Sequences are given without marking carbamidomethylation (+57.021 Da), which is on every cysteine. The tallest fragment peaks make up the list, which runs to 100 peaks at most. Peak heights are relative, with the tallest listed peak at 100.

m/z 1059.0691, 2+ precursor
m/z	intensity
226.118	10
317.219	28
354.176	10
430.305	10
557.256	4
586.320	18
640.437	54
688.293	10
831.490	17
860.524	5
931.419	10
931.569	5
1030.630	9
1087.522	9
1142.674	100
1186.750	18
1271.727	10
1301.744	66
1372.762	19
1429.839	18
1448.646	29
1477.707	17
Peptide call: GIEEQMKN[Deamidated]GVVAGYPLIGLK
Match confidence: 50%
Close rivals: GIEEQMKN[Deamidated]GVVAGYPLLGLK (50%)
Precursor neutral mass: 2116.124 Da
Peak labels for the first candidate: 1301.74 is y13 | 640.44 is y6 | 317.22 is y3 | 1429.84 is y14 | 1477.71 is b14 | 931.42 is b8 | 688.29 is b6 | 430.31 is y4 | 1087.52 is b10 | 1030.63 is y10 | 860.52 is y8 | 931.57 is y9 | 557.26 is b5

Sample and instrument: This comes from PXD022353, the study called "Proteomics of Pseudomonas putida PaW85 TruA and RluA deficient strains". The sample was taken from Pseudomonas putida KT2440. Conditions of this sample: strain: PaW85 (KT2440 isogenic); material: whole cells; genotype: rluA deletion; medium: M9 glucose + casamino acids; time: mid-log phase. Cleaved with trypsin. The instrument used was LTQ Orbitrap XL.